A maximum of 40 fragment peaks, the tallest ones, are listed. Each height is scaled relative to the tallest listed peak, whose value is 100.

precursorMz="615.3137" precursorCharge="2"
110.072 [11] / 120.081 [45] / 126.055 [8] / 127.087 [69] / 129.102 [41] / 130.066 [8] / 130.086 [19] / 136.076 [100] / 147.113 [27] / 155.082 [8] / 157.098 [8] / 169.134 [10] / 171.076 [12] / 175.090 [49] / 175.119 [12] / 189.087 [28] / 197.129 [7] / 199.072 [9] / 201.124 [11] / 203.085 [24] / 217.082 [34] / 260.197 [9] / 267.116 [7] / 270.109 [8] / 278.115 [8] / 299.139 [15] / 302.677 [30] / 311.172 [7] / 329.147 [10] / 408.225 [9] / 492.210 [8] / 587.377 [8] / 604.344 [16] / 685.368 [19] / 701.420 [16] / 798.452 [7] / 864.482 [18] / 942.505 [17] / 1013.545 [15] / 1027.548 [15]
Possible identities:
  SEAGSLSYIFR (high, 99%)
Modifications: none; Chemical formula: C55H84N14O18; Theoretical neutral mass: 1228.6088 Da; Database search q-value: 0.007; Precursor neutral mass: 1228.613 Da; Order taken from the database: S1-E2, G4-S5, S7-F10
Annotated peaks: 120.081 (immonium F) | 136.076 (immonium Y) | 175.119 (y1) | 189.087 (a2) | 199.072 (b2-H2O) | 217.082 (b2) | 270.109 (b3-H2O) | 685.368 (y5) | 798.452 (y6) | 942.505 (y8) | 1013.545 (y9)

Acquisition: Recorded for this sample: organism: mouse gut metagenome; material: faeces. Protease for the digest: trypsin. Note that the data were acquired on Q Exactive HF with HCD fragmentation.